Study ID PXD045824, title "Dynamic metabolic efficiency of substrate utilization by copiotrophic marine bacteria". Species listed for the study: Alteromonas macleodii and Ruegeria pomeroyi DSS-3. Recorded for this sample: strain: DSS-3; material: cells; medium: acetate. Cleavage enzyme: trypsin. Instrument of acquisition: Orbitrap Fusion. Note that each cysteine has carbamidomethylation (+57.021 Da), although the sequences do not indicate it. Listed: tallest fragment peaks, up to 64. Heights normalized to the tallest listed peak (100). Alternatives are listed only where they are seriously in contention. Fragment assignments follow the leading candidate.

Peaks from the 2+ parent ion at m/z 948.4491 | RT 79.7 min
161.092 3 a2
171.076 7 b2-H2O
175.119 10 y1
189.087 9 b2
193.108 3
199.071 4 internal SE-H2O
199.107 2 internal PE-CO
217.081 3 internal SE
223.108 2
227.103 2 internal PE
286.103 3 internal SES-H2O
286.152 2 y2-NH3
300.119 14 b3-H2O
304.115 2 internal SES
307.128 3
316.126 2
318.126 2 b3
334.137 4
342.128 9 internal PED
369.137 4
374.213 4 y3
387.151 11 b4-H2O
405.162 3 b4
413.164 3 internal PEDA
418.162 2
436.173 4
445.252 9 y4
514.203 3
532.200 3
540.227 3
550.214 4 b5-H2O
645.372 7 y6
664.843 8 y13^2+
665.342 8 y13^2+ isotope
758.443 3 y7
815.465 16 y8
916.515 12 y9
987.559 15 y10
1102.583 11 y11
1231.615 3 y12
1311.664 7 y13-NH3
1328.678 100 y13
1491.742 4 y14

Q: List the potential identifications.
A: {"TSESYPEDATGLSIAAQR": "99%"}